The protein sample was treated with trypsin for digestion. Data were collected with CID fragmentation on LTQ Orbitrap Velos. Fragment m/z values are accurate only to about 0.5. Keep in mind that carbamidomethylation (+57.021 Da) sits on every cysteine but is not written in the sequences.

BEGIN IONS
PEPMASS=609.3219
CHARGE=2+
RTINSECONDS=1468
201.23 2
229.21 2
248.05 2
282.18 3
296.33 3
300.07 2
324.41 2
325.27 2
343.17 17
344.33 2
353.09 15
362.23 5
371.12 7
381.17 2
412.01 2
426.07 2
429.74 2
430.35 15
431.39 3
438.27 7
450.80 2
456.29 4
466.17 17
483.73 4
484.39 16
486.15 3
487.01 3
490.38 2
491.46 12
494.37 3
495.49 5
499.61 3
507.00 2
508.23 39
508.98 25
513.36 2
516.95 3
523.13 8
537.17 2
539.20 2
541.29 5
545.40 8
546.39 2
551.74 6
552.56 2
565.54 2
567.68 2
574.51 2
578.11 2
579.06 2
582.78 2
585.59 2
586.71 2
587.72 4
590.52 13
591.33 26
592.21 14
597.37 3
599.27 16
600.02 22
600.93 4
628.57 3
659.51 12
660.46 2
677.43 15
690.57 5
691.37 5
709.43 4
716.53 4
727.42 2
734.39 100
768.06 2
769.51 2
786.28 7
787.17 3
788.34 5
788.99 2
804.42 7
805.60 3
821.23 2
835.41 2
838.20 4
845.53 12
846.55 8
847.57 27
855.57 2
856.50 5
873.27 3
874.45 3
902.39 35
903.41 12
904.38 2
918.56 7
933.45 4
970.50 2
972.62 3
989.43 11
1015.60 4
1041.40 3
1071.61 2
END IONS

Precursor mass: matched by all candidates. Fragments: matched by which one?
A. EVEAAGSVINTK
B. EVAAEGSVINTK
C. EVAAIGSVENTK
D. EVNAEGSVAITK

Which one? C, EVAAIGSVENTK. Matched b and y fragment ions: 11 for A, 13 for B, 20 for C and 11 for D.

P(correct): 99%
Peak assignments: 362.23 = y(3) | 491.46 = y(4) | 590.52 = y(5) | 677.43 = y(6) | 734.39 = y(7) | 847.57 = y(8) | 918.56 = y(9) | 989.43 = y(10) | 229.21 = b(2) | 484.39 = b(5) | 541.29 = b(6) | 628.57 = b(7) | 727.42 = b(8) | 856.50 = b(9) | 970.50 = b(10) | 659.51 = y(6)-H2O | 716.53 = y(7)-H2O | 972.62 = y(10)-NH3 | 282.18 = b(3)-H2O | 353.09 = b(4)-H2O | 466.17 = b(5)-H2O | 709.43 = b(8)-H2O | 201.23 = a(2) | 343.17 = a(4) | 456.29 = a(5)